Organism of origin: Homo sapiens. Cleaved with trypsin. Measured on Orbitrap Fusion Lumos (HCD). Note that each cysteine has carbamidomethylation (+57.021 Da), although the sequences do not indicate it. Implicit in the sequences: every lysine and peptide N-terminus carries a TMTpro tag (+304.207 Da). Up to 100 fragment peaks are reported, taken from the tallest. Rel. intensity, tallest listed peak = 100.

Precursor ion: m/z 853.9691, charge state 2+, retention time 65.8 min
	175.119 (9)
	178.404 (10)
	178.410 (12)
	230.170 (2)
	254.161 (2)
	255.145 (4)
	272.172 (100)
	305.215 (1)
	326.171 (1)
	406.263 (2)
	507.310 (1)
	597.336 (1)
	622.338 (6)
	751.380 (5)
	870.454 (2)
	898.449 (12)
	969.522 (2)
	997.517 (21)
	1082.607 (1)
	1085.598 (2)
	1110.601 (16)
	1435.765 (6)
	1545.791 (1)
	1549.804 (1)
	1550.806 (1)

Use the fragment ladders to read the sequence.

The precursor ion at m/z 853.9691 carries charge 2+, so its neutral mass is 1705.924 Da.

Starting from water plus a proton (19.018), the y series reads from the C-terminus:
y1 175.119: +156.101 = R
y2 272.172: +97.053 = P
y(n) 597.336: +325.164 = a gap, left open
y(n) 1085.598: +488.262 = a gap, left open
Last y ion to whole peptide (MH+): 621.33 = tentatively M + W, after taking off the terminal +304.21, order unknown

The b series is read from the N-terminus and starts from a proton (1.007):
b1 406.263: +405.256 = T with the terminal +304.21
b2 507.310: +101.047 = T
b3 622.338: +115.028 = D
b4 751.380: +129.042 = E
b5 898.449: +147.069 = F
b6 997.517: +99.068 = V
b7 1110.601: +113.084 = L/I
b(n) 1435.765: +325.164 = a gap, left open
MH+ minus water minus the last b ion: 253.16 = tentatively P + R, order unknown

From these steps alone: TTDEFVL<gap 325.164>PR. Mass does not tell L from I, so L stands for either.

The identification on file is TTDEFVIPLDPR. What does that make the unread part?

Gap 325.164 -> PLD (325.164)
Whole peptide: calculated 1705.921 Da, measured 1705.924.

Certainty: 0.99
Peak annotations:
| m/z | ion |
|---|---|
| 175.119 | y1 |
| 272.172 | y2 |
| 597.336 | y5 |
| 1085.598 | y9 |
| 406.263 | b1 |
| 507.310 | b2 |
| 622.338 | b3 |
| 751.380 | b4 |
| 898.449 | b5 |
| 997.517 | b6 |
| 1110.601 | b7 |
| 1435.765 | b10 |
| 254.161 | y2-H2O |
| 255.145 | y2-NH3 |
| 870.454 | a5 |
| 969.522 | a6 |
| 1082.607 | a7 |
| 326.171 | internal PLD |
| 305.215 | tag ion |